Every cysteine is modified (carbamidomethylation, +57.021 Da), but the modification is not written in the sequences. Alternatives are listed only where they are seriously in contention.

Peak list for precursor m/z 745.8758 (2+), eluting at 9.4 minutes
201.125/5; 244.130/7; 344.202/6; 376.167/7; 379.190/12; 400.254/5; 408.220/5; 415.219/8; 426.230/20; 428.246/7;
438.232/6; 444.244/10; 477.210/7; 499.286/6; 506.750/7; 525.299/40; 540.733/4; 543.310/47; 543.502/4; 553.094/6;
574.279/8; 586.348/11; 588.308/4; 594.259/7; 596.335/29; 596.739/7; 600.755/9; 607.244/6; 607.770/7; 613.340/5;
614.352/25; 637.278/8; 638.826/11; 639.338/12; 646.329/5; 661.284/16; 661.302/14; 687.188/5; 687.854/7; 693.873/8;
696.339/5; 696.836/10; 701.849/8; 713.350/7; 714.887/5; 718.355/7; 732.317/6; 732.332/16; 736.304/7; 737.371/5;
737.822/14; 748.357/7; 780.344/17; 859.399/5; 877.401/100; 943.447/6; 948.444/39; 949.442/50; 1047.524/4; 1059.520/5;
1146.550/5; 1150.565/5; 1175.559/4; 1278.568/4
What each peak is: 780.344 y7 | 877.401 y8 +P | 948.444 y9 +A | 1047.524 y10 +V | 638.826 y12^2 +KT | 696.339 y13^2 +D | 444.244 b4 | 543.310 b5 +V | 614.352 b6 +A | 1059.520 b10 | 1146.550 b11 +S | 415.219 y4-17 | 859.399 y8-18 | 426.230 b4-18 | 525.299 b5-18 | 596.335 b6-18 | 737.371 parent-17^2 | 201.125 TV internal | 244.130 DK internal | 376.167 CSK internal | 400.254 KTVA internal | 477.210 TCSK internal
Top candidate: VDKTVAPSTCSKPT
Confidence in the match: near certain, 99%
Elemental formula: C62H107N17O23S
Calculated monoisotopic mass: 1489.7446 Da
Explained intensity: 53%
Peptide ends: one end was not made by the enzyme
Residues the ladder does not order: K3-T4, S8-C10, K12-T14

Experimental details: Sample origin: Homo sapiens. Sample conditions: strain: HIEC-6; treatment: control IgG pull-down; extract: immunoprecipitation. The protease here was trypsin. These spectra were measured on Bruker Daltonics timsTOF series.